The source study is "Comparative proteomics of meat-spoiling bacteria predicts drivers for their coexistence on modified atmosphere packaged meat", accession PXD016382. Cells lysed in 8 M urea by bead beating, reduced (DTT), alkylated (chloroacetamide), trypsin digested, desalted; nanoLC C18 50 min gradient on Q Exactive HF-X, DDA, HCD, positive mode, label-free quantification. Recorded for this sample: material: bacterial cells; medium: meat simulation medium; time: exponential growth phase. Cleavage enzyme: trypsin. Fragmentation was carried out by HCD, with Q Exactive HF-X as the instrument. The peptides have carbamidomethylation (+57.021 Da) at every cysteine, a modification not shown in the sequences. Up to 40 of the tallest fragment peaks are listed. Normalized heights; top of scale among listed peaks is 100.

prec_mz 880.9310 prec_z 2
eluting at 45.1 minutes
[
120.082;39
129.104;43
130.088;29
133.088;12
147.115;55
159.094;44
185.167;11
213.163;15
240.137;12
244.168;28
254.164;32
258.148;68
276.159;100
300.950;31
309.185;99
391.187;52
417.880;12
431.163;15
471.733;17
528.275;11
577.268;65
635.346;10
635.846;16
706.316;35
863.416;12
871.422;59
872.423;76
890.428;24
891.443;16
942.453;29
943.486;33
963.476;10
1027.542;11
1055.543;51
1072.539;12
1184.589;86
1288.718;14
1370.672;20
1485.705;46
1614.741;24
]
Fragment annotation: y1 +K = 147.115, y2 +E = 276.159, y3 +D = 391.187, y4 +W = 577.268, y5 +E = 706.316, y7 +AI = 890.428, b2 +RP = 254.164, b8 = 871.422, b9 +A = 942.453, b9++ = 471.733, b10 +I = 1055.543, b10++ = 528.275, b11 +E = 1184.589, b12 +W = 1370.672, b13 +D = 1485.705, b14 +E = 1614.741, y1-H2O = 129.104, y1-NH3 = 130.088, y2-H2O = 258.148, y7-H2O = 872.423, a10 = 1027.542, EWD internal = 431.163, imm W = 159.094
Peptide call: RPGSQVMDAIEWDEK (confidence 99%)
Molecular formula: C75H117N21O26S
Precursor error: +15.6 ppm
Explained intensity: 72%
Backbone bonds with an ion: 8 of 14
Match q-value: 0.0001
Order not fixed by the main ion series: R1-P2, G3-D8